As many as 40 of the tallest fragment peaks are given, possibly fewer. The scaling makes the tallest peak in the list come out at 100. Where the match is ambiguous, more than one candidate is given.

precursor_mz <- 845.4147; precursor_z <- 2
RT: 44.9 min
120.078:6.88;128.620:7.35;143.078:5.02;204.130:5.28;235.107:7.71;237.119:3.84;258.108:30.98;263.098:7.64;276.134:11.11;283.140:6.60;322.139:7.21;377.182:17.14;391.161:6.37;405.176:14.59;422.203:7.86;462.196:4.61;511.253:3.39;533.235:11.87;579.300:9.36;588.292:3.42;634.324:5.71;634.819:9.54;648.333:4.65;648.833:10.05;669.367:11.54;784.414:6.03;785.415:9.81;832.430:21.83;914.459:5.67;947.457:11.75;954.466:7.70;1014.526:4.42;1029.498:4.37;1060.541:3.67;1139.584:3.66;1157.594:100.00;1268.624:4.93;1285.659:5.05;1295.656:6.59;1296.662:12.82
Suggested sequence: AADFQPIDYPRPDGK [99%]
Chemical formula: C76H112N20O24 | Calculated mass: 1688.8158 Da | Precursor error: -0.6 ppm | Explained intensity: 66% | Bond coverage: 7 of 14 | Neutral mass: 1688.815 Da | Order not fixed by the main ion series: A1-D3, P10-K15
Annotated peaks: 669.367 y_6, 832.430 y_7, 947.457 y_8, 1060.541 y_9, 1157.594 y_10, 579.300 y_10++, 1285.659 y_11, 258.108 b_3, 405.176 b_4, 533.235 b_5, 1139.584 y_10-H2O, 1268.624 y_11-NH3, 634.324 y_11-H2O++, 634.819 y_11-NH3++, 377.182 a_4, 276.134 int(FQ), 391.161 int(DFQ), 462.196 int(ADFQ)

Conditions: The sample was taken from Paracoccus denitrificans SD1. Experimental condition: material: cells. The proteins had been digested by trypsin. Data were collected with HCD fragmentation on Orbitrap Exploris 480.